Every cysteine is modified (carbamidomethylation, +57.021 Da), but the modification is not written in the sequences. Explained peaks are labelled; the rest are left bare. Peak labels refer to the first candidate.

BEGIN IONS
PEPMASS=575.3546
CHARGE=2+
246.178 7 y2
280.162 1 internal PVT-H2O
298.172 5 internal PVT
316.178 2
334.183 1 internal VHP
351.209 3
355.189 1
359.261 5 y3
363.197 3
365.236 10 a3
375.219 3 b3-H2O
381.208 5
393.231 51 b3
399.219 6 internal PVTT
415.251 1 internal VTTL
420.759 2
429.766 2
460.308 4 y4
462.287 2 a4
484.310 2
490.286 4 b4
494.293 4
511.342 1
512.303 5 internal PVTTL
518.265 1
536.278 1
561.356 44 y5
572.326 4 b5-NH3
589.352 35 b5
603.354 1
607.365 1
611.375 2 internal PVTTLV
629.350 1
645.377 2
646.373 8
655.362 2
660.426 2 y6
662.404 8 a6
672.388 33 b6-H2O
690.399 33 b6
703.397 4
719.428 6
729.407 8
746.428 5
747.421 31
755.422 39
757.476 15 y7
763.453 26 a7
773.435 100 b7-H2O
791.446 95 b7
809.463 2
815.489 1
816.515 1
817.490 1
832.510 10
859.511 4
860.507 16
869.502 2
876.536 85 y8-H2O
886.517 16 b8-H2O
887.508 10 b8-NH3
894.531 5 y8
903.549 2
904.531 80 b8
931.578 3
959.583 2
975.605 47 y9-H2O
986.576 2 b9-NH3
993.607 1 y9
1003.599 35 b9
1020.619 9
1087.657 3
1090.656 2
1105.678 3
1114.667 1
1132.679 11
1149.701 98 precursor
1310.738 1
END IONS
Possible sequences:
- RVHPVTTLVK, 99%
Modified residues: none | Chemical formula: C52H92N16O13 | Mass error: -7.2 ppm | Bond coverage: 9 of 9 | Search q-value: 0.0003 | Source protein: L-lactate dehydrogenase C chain (Ldhc, P00342)

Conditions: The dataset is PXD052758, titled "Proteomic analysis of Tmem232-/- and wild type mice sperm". Organism: Mus musculus. Sample conditions: material: sperm from caudal epididymis; time: 8 weeks old; multiplexed genotypes: Tmem232 knockout and wild type. Protease for the digest: trypsin. Source instrument: timsTOF Pro. Note that fragments of known charge are reported as if singly charged.